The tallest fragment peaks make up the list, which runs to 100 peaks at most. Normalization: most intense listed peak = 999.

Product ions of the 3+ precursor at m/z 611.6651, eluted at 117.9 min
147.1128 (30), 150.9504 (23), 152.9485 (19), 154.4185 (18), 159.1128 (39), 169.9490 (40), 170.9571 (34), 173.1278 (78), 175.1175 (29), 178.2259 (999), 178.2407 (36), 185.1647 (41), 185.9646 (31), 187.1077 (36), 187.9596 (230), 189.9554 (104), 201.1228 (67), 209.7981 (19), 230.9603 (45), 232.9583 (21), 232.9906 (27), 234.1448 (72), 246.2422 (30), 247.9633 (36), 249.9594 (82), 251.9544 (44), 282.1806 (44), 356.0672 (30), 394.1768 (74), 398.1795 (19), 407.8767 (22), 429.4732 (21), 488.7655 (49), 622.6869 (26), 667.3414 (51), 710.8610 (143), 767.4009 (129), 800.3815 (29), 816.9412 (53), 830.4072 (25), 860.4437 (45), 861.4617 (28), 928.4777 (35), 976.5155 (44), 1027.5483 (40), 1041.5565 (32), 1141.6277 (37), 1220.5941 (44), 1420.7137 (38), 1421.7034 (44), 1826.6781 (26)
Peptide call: LSVLSLEDLRDVVC(cam)SK (prob. 0.99)
Chemical formula: C78H137N21O27S
Monoisotopic mass: 1831.9713 Da
Precursor mass error: +1.2 ppm
Backbone bonds with an ion: 10 of 15
Neutral mass: 1831.973 Da
Peak assignments:
mz,ion
147.1128,y1
173.1278,a2
201.1228,b2
234.1448,y2
282.1806,b3-H2O
394.1768,y3
488.7655,y8++
667.3414,y11++
710.8610,y12++
767.4009,y13++
816.9412,y14++
860.4437,y15++
976.5155,y8
1220.5941,y10
1420.7137,y12

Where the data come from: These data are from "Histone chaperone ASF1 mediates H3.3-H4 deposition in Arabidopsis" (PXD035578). The sample originates from Arabidopsis thaliana. Recorded for this sample: strain: Col-0; method: IP-MS, 140 min gradient, Orbitrap. The sample was digested using trypsin. For these spectra the fragmentation method was HCD.